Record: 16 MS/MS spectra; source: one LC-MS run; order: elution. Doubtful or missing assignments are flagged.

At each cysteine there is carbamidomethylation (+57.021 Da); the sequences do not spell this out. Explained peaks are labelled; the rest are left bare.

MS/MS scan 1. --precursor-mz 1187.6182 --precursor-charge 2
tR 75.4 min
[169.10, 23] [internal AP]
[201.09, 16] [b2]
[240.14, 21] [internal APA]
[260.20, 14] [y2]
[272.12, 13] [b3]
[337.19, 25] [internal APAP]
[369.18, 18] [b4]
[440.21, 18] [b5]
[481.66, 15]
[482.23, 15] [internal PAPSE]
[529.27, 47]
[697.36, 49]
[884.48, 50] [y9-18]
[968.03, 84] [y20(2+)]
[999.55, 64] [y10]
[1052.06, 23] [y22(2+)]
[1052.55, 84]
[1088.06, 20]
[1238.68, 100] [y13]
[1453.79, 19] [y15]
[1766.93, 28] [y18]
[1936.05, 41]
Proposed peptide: AEAPAPAPSESKPAAPAAASVQDIK
Confidence: strong
Runners-up: none
Protein: Dihydrolipoyllysine-residue acetyltransferase component of pyruvate dehydrogenase complex (aceF, Q59638)

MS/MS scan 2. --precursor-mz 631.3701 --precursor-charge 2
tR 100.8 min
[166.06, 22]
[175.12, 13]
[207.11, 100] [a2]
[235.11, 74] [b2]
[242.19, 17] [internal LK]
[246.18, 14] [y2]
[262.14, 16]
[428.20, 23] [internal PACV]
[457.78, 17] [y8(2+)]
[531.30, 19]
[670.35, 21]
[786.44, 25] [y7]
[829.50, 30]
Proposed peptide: SFLKPACVIVK
Confidence: strong
Runners-up: none
Protein: Bifunctional purine biosynthesis protein PurH (purH, Q9HUV9)

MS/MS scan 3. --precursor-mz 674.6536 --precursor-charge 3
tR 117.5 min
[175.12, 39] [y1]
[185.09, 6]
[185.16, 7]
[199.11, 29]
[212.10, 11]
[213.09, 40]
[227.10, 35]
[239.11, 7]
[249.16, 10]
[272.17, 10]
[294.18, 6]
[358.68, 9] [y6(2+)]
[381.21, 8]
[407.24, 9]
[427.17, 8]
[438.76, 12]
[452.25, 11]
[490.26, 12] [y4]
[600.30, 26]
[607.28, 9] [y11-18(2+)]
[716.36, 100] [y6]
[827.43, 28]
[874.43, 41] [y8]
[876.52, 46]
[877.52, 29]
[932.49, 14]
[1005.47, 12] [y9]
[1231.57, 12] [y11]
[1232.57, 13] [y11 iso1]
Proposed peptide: VATYDLQPEMSAPEVTDR
Confidence: strong
Runners-up: none
Protein: 2,3-bisphosphoglycerate-independent phosphoglycerate mutase (gpmI, Q9HU53)

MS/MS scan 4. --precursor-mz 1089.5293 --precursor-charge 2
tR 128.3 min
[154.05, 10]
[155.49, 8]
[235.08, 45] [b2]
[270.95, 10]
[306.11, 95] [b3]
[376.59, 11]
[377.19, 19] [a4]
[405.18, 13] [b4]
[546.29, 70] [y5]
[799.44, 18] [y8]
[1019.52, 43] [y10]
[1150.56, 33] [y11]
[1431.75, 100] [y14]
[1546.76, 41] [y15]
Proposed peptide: SM[Oxidation]AVAGVDPAIMGYGPVPSTNK
Confidence: strong
Runners-up: none
Protein: 3-ketoacyl-CoA thiolase (fadA, Q9HZJ3)

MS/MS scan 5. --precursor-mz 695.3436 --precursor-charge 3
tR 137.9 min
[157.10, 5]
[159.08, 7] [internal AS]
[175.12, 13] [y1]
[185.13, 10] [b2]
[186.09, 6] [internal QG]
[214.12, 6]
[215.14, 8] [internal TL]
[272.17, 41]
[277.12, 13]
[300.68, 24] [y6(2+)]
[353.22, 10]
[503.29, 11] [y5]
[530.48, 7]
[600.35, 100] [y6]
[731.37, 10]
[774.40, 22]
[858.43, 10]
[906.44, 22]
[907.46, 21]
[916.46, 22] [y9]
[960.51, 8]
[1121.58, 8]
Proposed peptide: LASAEYYLEQGCVPGGTLR
Confidence: strong
Runners-up: none
Protein: Selenide, water dikinase (selD, Q9I383)

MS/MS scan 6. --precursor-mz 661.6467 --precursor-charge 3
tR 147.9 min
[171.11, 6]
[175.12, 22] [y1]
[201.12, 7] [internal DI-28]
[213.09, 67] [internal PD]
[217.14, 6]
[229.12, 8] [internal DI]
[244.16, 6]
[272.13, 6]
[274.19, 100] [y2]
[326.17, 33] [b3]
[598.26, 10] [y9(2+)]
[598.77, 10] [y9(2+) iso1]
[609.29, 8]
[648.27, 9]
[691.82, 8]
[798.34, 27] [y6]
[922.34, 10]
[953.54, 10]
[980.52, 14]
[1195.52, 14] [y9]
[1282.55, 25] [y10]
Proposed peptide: IPDIYVSPYHYMDDVR
Confidence: strong
Runners-up: none
Protein: VacJ family lipoprotein (PA2800, Q9I043)

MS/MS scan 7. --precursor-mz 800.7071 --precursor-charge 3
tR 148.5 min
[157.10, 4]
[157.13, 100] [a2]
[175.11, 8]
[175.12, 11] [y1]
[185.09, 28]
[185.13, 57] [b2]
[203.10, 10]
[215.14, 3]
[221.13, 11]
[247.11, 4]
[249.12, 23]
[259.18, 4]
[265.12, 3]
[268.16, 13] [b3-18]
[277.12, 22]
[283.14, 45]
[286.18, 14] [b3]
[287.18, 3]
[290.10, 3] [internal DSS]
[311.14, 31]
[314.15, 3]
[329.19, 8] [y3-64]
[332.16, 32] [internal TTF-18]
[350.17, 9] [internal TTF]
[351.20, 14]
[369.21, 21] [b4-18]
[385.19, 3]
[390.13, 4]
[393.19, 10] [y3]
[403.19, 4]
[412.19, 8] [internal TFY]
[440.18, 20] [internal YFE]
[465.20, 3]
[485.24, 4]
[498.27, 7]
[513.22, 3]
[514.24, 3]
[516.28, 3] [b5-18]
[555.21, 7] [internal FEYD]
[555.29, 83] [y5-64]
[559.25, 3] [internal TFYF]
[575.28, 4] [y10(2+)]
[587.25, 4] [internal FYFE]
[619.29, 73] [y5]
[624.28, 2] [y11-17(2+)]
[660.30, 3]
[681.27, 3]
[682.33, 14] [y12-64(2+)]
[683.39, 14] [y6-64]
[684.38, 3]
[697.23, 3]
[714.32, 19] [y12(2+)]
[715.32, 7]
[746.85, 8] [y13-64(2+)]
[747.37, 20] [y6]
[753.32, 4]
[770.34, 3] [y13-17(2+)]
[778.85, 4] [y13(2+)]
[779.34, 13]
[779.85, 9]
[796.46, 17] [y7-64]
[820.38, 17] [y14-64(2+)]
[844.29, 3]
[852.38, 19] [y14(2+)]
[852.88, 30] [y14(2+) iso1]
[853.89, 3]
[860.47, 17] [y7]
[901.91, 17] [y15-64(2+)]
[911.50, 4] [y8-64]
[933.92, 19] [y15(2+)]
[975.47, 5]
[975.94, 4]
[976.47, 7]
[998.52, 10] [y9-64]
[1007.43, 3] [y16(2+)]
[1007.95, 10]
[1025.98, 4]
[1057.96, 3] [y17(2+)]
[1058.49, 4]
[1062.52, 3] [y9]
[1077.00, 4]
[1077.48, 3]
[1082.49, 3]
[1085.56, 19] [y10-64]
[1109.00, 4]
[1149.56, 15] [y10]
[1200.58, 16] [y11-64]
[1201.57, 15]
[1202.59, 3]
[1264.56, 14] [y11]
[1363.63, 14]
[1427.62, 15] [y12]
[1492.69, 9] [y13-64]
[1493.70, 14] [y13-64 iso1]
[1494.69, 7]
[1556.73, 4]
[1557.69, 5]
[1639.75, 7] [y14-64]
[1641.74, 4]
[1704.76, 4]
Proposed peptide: AITTFYFEYDSSDLKPEAM[Oxidation]R
Confidence: very strong
Runners-up: none
Protein: Peptidoglycan-associated lipoprotein (pal, Q9I4Z4)

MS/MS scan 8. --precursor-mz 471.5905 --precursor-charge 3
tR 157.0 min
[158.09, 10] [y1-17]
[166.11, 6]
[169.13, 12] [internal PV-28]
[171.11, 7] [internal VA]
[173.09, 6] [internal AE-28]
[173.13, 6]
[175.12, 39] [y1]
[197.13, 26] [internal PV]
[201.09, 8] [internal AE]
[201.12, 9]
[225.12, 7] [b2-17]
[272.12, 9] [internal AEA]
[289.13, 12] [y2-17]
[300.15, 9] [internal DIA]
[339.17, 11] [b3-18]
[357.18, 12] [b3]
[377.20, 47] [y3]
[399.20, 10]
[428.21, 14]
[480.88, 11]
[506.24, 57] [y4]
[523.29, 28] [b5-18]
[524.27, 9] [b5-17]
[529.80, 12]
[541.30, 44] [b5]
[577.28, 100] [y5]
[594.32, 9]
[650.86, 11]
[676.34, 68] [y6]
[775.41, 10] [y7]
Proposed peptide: QLDIAPVVAEAMR
Confidence: very strong
Runners-up: none
Protein: Ribose-phosphate pyrophosphokinase (prs, Q9HVC5)

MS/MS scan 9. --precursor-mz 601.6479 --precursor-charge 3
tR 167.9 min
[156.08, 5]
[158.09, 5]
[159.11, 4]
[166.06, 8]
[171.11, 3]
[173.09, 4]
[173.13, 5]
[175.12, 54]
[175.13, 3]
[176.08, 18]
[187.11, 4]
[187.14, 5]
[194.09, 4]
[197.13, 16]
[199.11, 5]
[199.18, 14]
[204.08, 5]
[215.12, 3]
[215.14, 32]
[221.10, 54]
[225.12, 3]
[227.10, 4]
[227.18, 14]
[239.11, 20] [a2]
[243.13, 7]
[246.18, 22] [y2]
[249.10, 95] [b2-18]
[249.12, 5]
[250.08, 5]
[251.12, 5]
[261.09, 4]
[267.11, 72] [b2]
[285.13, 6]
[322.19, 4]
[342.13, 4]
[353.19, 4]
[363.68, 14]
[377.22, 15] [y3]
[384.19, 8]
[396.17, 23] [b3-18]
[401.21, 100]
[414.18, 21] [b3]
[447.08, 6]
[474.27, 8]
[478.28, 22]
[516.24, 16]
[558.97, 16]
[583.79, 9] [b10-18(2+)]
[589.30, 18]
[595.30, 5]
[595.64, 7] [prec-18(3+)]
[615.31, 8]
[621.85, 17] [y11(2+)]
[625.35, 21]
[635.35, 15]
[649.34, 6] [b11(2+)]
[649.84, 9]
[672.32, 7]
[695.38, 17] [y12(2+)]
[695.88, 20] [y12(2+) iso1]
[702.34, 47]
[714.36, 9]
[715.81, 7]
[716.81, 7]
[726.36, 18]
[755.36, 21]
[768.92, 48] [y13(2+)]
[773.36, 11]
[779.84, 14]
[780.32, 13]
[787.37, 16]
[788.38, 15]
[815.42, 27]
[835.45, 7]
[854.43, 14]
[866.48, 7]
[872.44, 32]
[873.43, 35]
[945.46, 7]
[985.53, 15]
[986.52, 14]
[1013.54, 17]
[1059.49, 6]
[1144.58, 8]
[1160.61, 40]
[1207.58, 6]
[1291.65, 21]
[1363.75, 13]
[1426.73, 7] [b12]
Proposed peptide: EHFFGARPELLEMVK
Confidence: strong
Runners-up: none
Protein: Pyruvate dehydrogenase E1 component (aceE, Q59637)
Apparently also in the isolation window: KGDELETVILSVDPER [z=3] - y1 (175.12), y3 (401.21), y4 (516.24), y5 (615.31), b6 (672.32), y6 (702.34), y7 (815.42), b8 (872.44)

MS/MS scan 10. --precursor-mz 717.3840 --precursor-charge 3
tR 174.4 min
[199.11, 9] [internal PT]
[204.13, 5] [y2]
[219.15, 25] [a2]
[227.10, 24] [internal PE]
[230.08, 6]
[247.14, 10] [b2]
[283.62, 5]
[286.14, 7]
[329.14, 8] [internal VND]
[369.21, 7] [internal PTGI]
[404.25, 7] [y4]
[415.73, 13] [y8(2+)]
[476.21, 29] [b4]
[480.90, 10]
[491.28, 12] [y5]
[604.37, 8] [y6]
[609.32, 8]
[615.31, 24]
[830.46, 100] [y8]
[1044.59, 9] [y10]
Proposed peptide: FVNDVPTGIYTIPEISSIGK
Confidence: strong
Runners-up: none
Protein: Soluble pyridine nucleotide transhydrogenase (sthA, P57112)

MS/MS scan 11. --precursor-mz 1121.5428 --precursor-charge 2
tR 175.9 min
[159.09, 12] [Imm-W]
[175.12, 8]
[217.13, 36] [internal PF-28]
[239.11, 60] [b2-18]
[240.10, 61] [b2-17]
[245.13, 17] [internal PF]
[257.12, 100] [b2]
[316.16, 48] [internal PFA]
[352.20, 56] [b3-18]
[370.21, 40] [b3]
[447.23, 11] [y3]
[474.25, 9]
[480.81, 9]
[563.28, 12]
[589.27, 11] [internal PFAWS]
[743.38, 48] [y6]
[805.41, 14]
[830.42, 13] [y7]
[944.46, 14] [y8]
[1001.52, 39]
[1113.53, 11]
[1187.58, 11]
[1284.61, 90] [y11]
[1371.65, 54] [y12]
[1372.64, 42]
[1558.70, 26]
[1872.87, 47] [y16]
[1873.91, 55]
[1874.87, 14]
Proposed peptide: QQIPFAWSPGWNSPQAWNK
Confidence: strong
Runners-up: none
Protein: NADH-quinone oxidoreductase subunit G (nuoG, Q9I0J6)

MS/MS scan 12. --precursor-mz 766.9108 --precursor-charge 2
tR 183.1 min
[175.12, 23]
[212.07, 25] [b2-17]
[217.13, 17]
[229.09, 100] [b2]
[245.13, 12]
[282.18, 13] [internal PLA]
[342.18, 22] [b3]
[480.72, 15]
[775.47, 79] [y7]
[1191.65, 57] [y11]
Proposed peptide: NNLGEMVPLASFIK
Confidence: weak
Runners-up: none

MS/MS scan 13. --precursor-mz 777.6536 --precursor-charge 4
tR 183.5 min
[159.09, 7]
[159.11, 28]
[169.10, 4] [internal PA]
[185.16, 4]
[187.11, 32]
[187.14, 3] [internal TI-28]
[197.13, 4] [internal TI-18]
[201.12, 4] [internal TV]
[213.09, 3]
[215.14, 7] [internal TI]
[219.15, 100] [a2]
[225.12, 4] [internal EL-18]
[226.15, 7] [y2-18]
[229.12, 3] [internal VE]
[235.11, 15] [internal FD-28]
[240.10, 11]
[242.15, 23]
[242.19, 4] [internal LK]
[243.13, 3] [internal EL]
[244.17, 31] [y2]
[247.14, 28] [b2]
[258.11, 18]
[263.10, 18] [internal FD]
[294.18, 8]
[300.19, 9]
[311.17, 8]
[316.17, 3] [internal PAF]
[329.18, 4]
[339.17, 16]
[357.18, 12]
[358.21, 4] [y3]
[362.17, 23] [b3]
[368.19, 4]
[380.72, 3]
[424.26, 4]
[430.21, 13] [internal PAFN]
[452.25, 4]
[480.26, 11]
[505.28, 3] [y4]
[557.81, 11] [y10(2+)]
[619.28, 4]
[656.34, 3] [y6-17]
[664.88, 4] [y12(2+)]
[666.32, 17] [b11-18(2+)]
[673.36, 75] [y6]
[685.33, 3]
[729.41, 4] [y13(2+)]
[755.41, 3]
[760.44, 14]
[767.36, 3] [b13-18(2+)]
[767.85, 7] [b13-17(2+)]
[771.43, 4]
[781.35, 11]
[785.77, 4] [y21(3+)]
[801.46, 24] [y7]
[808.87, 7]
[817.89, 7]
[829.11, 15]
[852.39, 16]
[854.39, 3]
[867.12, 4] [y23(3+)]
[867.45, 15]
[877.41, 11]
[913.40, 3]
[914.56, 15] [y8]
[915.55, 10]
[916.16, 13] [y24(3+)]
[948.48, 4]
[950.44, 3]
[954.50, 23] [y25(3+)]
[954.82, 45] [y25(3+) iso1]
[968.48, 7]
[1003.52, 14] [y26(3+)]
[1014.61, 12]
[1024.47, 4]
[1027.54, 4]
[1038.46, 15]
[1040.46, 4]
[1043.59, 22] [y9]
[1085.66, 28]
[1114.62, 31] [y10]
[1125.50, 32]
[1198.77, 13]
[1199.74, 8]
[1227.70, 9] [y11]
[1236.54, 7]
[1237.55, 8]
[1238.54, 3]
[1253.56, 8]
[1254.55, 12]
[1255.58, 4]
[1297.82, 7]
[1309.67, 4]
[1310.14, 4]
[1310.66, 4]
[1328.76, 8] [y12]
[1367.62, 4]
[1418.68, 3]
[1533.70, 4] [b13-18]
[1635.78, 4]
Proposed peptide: VFDFDETIRPETTVETLAELKPAFNPK
Confidence: very strong
Runners-up: none
Protein: 3-ketoacyl-CoA thiolase (fadA, Q9HZJ3)
Apparently also in the isolation window: SVLQSWADGEWFK [z=2] - b2 (187.11), y2 (294.18), b3 (300.19), y3 (480.26), y6 (781.35), y7 (852.39), y8 (1038.46), y9 (1125.50), y10 (1253.56)

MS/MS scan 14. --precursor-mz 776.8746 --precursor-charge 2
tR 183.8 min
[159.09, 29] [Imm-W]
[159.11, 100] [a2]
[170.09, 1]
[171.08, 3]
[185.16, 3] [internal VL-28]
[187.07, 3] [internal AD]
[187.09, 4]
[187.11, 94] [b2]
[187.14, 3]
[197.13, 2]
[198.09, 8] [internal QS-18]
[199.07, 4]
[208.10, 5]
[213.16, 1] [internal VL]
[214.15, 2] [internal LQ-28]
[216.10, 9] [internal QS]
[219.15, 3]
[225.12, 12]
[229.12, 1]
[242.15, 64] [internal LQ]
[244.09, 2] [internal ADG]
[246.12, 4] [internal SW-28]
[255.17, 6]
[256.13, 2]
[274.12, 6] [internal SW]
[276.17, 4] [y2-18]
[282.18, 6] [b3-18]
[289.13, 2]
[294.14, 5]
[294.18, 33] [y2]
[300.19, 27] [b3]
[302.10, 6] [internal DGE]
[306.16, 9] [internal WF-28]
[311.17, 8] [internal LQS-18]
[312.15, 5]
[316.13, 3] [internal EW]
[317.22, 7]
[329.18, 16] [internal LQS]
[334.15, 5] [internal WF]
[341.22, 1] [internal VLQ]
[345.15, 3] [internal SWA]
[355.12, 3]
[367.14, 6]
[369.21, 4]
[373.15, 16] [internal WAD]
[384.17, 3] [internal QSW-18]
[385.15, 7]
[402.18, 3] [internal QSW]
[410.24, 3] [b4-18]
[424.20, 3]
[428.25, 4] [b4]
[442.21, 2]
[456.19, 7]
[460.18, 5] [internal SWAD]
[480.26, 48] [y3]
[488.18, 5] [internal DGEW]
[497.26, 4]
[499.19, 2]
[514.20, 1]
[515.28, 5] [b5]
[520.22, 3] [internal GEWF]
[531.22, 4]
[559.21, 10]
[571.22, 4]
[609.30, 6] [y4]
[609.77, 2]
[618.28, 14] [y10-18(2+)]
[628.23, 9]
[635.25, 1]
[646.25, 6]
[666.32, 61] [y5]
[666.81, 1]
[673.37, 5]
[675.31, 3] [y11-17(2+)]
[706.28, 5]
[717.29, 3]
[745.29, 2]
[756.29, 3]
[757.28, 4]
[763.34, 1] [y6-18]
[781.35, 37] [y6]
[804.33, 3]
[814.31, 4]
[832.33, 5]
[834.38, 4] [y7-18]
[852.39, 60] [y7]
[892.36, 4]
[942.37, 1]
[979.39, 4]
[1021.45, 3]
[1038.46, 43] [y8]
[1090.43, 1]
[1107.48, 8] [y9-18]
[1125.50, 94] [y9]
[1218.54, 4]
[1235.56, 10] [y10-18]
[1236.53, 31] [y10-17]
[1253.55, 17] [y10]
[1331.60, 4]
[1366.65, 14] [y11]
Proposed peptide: SVLQSWADGEWFK
Confidence: very strong
Runners-up: none
Protein: Aconitate hydratase B (acnB, Q9I2V5)

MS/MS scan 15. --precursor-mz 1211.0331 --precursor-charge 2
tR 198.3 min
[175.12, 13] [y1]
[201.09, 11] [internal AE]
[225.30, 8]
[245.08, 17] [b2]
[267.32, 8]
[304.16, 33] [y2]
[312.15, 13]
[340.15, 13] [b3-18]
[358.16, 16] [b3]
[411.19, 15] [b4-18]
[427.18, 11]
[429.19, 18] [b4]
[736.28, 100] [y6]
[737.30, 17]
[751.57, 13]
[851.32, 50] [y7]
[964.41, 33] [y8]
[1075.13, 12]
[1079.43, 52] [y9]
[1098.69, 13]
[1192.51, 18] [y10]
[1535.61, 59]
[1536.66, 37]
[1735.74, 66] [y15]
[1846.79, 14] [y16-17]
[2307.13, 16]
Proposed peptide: EDLAEQSIDDLLDIDGMDEER
Confidence: very strong
Runners-up: none
Protein: Transcription termination/antitermination protein NusA (nusA, Q9HV54)

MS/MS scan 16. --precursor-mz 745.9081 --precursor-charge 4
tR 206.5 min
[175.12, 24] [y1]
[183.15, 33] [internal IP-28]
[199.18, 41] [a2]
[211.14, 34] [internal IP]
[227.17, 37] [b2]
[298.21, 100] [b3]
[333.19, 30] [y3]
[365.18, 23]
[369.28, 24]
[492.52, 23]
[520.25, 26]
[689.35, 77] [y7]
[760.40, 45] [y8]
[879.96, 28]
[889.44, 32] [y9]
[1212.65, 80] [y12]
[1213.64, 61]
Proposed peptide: LIAVPGCYPTATQLGLIPLLEAGLADASR
Confidence: strong
Runners-up: none
Protein: N-acetyl-gamma-glutamyl-phosphate reductase (argC, Q9I5Q9)

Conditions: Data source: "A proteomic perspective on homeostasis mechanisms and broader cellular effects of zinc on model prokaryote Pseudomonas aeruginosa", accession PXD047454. The sample is from Pseudomonas aeruginosa PAO1. Experimental condition: material: cells; medium: M9 minimal medium; time: 16 h (mid-log phase). Digest: trypsin. Instrument: Q Exactive.